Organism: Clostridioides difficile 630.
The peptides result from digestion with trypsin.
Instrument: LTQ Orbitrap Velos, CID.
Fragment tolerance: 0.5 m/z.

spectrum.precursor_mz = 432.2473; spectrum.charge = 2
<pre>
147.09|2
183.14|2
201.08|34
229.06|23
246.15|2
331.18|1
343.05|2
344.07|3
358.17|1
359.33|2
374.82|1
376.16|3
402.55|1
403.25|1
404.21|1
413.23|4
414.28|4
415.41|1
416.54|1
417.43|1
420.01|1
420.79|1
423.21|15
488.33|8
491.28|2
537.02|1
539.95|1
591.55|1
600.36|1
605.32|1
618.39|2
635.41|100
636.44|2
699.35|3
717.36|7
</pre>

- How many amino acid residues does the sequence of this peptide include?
  7 amino acid residues.

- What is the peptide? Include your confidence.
  DLFELVK [99%]

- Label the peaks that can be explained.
  y1 (147.09); a2 (201.08); b2 (229.06); y2 (246.15); b3 (376.16); prec-18^2+ (423.21); y4 (488.33); y5 (635.41); y5 isotope (636.44); b6-18 (699.35); b6 (717.36)

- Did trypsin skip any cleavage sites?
  Zero missed sites.

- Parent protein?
  Transcriptional regulator, sigma-54-dependent (CD630_20920, Q188F9), residues 171 to 177.